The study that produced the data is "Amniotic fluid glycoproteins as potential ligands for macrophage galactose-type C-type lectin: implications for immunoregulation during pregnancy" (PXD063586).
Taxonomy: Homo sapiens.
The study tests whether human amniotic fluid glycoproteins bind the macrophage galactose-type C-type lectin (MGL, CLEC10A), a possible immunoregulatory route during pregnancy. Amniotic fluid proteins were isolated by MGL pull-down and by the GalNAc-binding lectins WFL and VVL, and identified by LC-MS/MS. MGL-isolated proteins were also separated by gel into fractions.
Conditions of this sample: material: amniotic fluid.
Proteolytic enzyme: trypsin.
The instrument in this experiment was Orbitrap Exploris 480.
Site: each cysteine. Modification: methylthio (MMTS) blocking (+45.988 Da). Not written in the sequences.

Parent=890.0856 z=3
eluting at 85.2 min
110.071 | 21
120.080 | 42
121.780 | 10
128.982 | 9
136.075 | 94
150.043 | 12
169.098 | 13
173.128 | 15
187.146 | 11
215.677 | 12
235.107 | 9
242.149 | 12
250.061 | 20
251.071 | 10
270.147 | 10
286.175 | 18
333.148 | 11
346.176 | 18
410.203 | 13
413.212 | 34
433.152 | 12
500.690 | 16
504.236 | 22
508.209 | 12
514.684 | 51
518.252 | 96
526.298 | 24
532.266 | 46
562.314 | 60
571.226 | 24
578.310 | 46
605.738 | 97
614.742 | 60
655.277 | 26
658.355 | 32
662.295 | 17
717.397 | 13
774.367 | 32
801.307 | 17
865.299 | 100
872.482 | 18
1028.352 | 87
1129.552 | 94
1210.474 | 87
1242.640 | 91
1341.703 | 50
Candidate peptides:
1. RM(+15.99)PCAEDYLSVVLNQLCVLHEK (0.90)
Elemental formula: C113H186N30O34S5; Calculated monoisotopic mass: 2667.2351 Da; Mass error: -0.1 ppm; Matched intensity: 62%; From protein: Albumin (ALB, P02768); Protein's organism: Homo sapiens; Precursor neutral mass: 2667.235 Da; Residues the ladder does not order: R1-D7, N14-L16, C17-V18, H20-K22
Peaks accounted for: 413.212 (y3 +HEK); 526.298 (y4 +L); 774.367 (y6 +CV); 1129.552 (y9 +NQL); 1242.640 (y10 +L); 1341.703 (y11 +V); 865.299 (b7); 433.152 (b7(2+)); 1028.352 (b8 +Y); 514.684 (b8(2+)); 571.226 (b9(2+) +L); 614.742 (b10(2+) +S); 1210.474 (b10-H2O); 605.738 (b10-H2O(2+)); 655.277 (b11-H2O(2+)); 242.149 (QL internal); 286.175 (SVV internal); 110.071 (imm H); 136.075 (imm Y)